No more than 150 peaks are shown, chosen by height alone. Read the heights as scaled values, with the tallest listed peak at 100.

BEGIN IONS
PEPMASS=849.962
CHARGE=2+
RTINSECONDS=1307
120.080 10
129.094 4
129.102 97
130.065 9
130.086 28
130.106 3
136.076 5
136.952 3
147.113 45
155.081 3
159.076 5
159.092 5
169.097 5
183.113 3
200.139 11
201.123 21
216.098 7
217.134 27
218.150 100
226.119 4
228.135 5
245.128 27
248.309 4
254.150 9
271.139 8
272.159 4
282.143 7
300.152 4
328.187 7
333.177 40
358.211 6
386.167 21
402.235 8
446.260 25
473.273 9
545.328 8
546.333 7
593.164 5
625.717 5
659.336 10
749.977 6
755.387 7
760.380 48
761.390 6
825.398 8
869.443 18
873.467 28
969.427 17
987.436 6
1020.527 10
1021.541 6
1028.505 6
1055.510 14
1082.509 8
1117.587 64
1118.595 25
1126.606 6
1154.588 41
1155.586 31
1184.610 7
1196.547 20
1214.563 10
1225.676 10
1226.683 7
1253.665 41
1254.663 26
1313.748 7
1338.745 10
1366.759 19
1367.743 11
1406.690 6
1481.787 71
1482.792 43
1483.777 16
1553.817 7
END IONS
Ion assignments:
y1 +K	147.113
y2 +A	218.150
y3 +D	333.177
y4 +L	446.260
y5 +V	545.328
y11	1313.748
b2 +[Carbamidomethyl]-VN	271.139
b3 +D	386.167
b7	869.443
b8 +W	1055.510
b9 +V	1154.588
b10 +V	1253.665
b11 +L	1366.759
b12 +D	1481.787
y1-NH3	130.086
y2-H2O	200.139
y2-NH3	201.123
a1	129.102
a9	1126.606
a11	1338.745
internal LDA	300.152
internal DIV	328.187
imm. W	159.092
a1 13C	130.106
b9 13C	1155.586
b10 13C	1254.663
b12 13C	1482.792
Match: [Carbamidomethyl]-VNDIVRDWVVLDAK
Probability: 75%
Precursor neutral mass: 1697.909 Da

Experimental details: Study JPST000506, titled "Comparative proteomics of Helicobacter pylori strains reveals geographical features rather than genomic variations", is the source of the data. enzyme=trypsin.